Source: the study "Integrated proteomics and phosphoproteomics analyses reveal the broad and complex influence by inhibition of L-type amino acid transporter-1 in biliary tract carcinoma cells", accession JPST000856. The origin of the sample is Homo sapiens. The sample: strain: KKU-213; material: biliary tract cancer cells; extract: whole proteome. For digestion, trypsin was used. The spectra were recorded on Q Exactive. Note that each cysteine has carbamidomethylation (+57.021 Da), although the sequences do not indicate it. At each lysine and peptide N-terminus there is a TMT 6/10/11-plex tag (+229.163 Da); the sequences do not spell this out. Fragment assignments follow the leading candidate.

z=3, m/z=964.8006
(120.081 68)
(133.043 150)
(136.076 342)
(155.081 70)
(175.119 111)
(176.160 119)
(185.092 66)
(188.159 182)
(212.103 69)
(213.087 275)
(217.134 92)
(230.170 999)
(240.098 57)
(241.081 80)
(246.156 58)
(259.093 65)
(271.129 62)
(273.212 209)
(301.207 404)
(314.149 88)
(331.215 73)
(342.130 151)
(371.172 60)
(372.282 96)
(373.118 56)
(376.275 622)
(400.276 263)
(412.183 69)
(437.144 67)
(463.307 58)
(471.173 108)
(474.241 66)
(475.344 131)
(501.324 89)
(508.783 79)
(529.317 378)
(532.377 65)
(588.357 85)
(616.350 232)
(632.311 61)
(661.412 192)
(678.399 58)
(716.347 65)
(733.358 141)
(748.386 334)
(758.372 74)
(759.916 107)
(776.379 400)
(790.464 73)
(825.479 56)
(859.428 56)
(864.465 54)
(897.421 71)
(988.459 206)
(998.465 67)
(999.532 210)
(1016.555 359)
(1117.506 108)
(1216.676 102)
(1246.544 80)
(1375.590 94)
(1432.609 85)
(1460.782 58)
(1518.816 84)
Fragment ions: y1 +K at 376.275; y2 +R at 532.377; y3 +E at 661.412; y3++ at 331.215; y4 +E at 790.464; y6 +PE at 1016.555; y6++ at 508.783; y8 +SL at 1216.676; y10 +PF at 1460.782; b1 +A at 301.207; b2 +V at 400.276; b3 +E at 529.317; b4 +S at 616.350; b5 +C at 776.379; b7 +PD at 988.459; b8 +E at 1117.506; b9 +E at 1246.544; b10 +E at 1375.590; b11 +G at 1432.609; y6-NH3 at 999.532; b5-H2O at 758.372; a1 at 273.212; a2 at 372.282; a3 at 501.324; a4 at 588.357; a5 at 748.386; GP internal at 155.081; PD-CO internal at 185.092; PD internal at 213.087; EE-H2O internal at 241.081; EE internal at 259.093; PDE internal at 342.130; CPD internal at 373.118; PDEE internal at 471.173; imm(F) at 120.081; imm(C(cam)) at 133.043; whole tag at 230.170
Best match: AVESCPDEEEGPFSLPEEERK - very high, 99%
Modified residues: only the fixed ones
Theoretical neutral mass: 2891.3901 Da
Protein match: Rho guanine nucleotide exchange factor 18 (ARHGEF18, Q6ZSZ5)
Order not fixed by the main ion series: P6-D7, P12-F13, S14-L15, P16-E17